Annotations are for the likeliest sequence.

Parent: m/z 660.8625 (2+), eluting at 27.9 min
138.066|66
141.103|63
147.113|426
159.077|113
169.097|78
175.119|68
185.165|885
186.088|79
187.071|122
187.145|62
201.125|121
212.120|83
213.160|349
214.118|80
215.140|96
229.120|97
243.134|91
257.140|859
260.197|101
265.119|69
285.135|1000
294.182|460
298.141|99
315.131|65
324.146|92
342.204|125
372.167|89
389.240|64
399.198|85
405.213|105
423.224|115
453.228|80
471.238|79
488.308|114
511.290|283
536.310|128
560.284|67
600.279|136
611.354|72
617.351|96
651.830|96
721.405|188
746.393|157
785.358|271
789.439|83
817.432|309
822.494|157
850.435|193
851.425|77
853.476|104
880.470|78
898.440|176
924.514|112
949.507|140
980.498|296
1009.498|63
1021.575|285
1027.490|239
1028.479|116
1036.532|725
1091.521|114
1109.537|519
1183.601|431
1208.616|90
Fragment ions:
  147.113 y1
  159.077 a2
  187.071 b2
  399.198 y3
  511.290 y9^2
  611.354 y5
  853.476 y7
  924.514 y8
  1021.575 y9
Putative IDs:
1) GEIPAEIVLHDK | fairly high, 90%
Modifications: none | Molecular formula: C59H97N15O19 | Calculated mass: 1319.7085 Da | Intensity explained: 13% | Bond coverage: 7 of 11 | Precursor neutral mass: 1319.710 Da
Apparently also in the isolation window: HFSVEGQLEFK [z=2] - b2 285.135, y2 294.182, b3 372.167, y3 423.224, b4 471.238, y4 536.310, b5 600.279, b7 785.358, y7 850.435, b8 898.440, y8 949.507, b9 1027.490, y9 1036.532, y10 1183.601

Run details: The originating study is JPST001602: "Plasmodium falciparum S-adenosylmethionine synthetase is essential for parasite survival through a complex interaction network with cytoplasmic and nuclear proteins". Experimental condition: organism: Plasmodium falciparum; strain: NF54; extract: streptavidin pull-down of biotinylated proteins; method: nanoLC-MS/MS Orbitrap Exploris 480 DDA positive mode. Peptides were generated by digestion with trypsin. Spectra were acquired by HCD fragmentation.